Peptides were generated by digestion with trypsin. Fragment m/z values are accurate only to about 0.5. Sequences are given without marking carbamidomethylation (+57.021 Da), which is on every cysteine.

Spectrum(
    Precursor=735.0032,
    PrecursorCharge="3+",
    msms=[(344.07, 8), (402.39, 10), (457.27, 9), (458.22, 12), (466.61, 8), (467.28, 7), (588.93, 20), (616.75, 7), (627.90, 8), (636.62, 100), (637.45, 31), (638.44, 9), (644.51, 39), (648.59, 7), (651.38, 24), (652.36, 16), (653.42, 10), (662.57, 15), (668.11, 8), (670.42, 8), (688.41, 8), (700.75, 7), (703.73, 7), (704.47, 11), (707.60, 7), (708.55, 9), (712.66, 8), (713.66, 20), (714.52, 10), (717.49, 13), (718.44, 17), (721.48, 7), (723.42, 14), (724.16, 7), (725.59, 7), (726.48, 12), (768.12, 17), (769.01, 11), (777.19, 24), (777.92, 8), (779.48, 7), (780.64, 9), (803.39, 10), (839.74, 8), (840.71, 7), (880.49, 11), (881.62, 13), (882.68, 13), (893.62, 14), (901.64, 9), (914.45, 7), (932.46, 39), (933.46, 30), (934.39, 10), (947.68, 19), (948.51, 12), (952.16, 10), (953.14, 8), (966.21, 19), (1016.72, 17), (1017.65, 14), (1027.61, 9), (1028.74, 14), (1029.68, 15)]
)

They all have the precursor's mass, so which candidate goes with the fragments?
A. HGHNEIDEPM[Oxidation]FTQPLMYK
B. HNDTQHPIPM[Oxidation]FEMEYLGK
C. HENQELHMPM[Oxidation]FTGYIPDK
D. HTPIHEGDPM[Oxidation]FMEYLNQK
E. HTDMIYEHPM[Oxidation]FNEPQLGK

A (HGHNEIDEPM[Oxidation]FTQPLMYK). A count of matched b and y ions gives 19 for A, 3 for B, 3 for C, 2 for D and 8 for E.

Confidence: secure
Annotated peaks: 636.62 -> y10^2, 932.46 -> b8, 933.46 -> b8 M+1, 777.19 -> b13^2, 651.38 -> y5, 588.93 -> b10^2, 947.68 -> b16^2, 662.57 -> b11^2, 880.49 -> y7, 803.39 -> b7, 402.39 -> b7^2, 1027.61 -> y8, 688.41 -> b6, 779.48 -> y6, 700.75 -> y11^2, 914.45 -> b8-H2O